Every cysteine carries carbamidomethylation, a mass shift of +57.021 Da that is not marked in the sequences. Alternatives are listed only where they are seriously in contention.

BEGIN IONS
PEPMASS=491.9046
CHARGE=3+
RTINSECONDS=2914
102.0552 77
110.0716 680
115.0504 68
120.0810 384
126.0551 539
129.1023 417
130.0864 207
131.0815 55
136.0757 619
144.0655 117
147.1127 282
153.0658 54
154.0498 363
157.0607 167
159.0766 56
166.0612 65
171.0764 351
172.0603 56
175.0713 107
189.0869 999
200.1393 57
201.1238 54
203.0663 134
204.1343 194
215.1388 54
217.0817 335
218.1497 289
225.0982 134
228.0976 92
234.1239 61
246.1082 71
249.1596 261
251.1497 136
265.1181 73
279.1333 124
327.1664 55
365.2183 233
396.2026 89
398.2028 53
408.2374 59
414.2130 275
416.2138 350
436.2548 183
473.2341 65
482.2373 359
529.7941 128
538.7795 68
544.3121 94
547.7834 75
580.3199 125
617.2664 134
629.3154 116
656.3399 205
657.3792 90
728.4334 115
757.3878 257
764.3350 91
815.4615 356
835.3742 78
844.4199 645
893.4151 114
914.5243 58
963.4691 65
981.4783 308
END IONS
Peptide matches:
* SEYIHSTGYAFAK - 0.99
PTMs: none; Calculated mass: 1472.6936 Da; Mass error: -1.1 ppm; Matched intensity: 61%; Bond coverage: 10 of 12; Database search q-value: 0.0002; Observed mass: 1472.692 Da
Annotation: y1+ +K = 147.11 | y2+ +A = 218.15 | y3+ +F = 365.22 | y4+ +A = 436.25 | y6+ +GY = 656.34 | y7+ +T = 757.39 | y8+ +S = 844.42 | y9+ +H = 981.48 | y10++ +I = 547.78 | y11++ +Y = 629.32 | b2+ +SE = 217.08 | y1-H2O+ = 129.10 | y1-NH3+ = 130.09 | y2-H2O+ = 200.14 | y2-NH3+ = 201.12 | y9-H2O+ = 963.47 | y9-H2O++ = 482.24 | y10-H2O++ = 538.78 | a2+ = 189.09 | int(TG-CO) = 131.08 | int(TG) = 159.08 | int(HS) = 225.10 | int(STG-H2O) = 228.10 | int(STG) = 246.11 | int(IH) = 251.15 | int(YIH) = 414.21 | immonium E = 102.06 | immonium H = 110.07 | immonium F = 120.08 | immonium Y = 136.08
Probable co-eluting peptide: SDLTGSVSALKPDGK, charge 3, m/z 492.26; its peaks: b2+ = 203.07 | y2+ = 204.13 | y4+ = 416.21 | y5+ = 544.31 | y7+ = 728.43 | y8+ = 815.46 | y9+ = 914.52

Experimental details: The analysed material came from Segatella baroniae B14. Conditions of this sample: strain: B14; material: cells; medium: M2-B. For digestion, trypsin was used. Setup: Q Exactive HF, HCD.